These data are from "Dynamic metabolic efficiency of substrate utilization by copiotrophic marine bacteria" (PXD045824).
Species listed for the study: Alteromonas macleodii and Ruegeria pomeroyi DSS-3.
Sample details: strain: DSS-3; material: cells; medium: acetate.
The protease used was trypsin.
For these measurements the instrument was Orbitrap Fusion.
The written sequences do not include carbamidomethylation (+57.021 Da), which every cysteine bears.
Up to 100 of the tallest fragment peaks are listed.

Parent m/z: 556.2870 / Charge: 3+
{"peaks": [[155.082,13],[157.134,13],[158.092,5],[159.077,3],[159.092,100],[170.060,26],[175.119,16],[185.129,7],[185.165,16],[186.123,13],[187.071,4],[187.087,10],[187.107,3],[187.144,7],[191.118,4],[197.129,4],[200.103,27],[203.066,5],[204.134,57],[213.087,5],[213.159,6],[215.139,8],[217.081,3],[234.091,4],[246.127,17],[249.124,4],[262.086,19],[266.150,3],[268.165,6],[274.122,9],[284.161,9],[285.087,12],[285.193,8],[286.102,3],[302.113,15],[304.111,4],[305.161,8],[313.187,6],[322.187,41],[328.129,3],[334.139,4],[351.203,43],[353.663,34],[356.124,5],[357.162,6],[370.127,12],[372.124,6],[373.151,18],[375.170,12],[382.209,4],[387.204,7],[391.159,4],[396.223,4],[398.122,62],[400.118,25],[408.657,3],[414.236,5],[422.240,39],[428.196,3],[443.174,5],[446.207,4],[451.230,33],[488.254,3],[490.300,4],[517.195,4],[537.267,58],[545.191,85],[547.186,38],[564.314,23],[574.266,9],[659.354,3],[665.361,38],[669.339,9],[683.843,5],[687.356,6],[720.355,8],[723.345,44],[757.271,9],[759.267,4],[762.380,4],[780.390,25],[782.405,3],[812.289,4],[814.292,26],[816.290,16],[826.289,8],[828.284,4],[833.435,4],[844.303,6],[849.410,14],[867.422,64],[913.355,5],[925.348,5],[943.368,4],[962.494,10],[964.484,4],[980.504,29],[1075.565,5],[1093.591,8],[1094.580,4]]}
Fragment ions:
175.119 → y1 +R
322.187 → y2 +F
451.230 → y3 +E
564.314 → y4 +L
665.361 → y5 +T
780.390 → y6 +D
867.422 → y7 +S
980.504 → y8 +L
1093.591 → y9 +I
200.103 → b3 +GAA
313.187 → b4 +L
414.236 → b5 +T
574.266 → b6 +C
687.356 → b7 +I
158.092 → y1-NH3
305.161 → y2-NH3
762.380 → y6-H2O
849.410 → y7-H2O
962.494 → y8-H2O
396.223 → b5-H2O
669.339 → b7-H2O
285.193 → a4
659.354 → a7
357.162 → int. LTC-H2O
375.170 → int. LTC
387.204 → int. CIL
446.207 → int. ALTC
488.254 → int. LTCI
Top candidate: GAALTCILSDTLEFR
Est. probability: 99%
Close rivals: none
PTMs: only the fixed ones
Formula: C72H119N19O24S
Calculated mass: 1665.8396 Da
Mass error: -0.3 ppm
Bond coverage: 12 of 14
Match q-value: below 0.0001
Neutral mass: 1665.839 Da
Residues the ladder does not order: G1-A3